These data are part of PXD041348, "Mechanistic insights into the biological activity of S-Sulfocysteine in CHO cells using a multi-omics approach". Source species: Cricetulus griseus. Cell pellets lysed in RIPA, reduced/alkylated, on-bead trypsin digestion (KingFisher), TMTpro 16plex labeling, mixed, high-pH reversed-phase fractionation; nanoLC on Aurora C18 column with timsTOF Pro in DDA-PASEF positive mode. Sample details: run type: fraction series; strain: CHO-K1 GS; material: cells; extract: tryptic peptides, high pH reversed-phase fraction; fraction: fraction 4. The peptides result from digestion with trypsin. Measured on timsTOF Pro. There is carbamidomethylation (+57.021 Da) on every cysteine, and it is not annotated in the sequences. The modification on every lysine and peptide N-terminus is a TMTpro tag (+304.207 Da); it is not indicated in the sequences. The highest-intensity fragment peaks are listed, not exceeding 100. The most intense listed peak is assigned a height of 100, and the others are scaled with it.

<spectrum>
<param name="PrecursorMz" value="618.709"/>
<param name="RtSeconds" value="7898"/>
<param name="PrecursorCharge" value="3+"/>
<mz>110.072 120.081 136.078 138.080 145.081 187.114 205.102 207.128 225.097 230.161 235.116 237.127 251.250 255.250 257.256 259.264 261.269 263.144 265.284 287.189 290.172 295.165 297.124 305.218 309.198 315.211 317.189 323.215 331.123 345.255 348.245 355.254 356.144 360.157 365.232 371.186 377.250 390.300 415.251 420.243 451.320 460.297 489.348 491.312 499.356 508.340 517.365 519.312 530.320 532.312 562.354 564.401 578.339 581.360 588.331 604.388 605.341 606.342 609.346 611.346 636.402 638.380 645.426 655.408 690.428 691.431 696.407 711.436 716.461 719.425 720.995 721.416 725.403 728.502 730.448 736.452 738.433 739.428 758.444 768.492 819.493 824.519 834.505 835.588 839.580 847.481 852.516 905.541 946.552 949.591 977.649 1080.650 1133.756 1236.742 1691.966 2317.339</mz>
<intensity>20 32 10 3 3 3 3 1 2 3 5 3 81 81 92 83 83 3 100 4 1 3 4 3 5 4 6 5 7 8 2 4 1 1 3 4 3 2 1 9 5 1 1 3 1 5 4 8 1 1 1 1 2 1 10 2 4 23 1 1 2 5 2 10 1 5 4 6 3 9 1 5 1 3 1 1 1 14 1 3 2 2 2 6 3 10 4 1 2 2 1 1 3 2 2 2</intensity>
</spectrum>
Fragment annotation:
451.32 y1 +K
508.34 y2 +G
655.41 y3 +F
768.49 y4 +I
581.36 b2 +LY
638.38 b3 +G
739.43 b4 +T
852.52 b5 +I
491.31 y2-17
721.42 b4-18
834.51 b5-18
390.30 a1
711.44 a4
824.52 a5
110.07 imm H
120.08 imm F
Top candidate: LYGTIPHIFGK
Conf.: fairly confident
Other possibilities: n/a
Mods: only the fixed ones | Formula: C77[13C]14H142N16[15N]4O20 | Monoisotopic mass: 1853.1060 Da | Share of listed intensity explained: 13% | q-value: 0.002 | Neutral mass: 1853.105 Da | Termini: one end was not made by the enzyme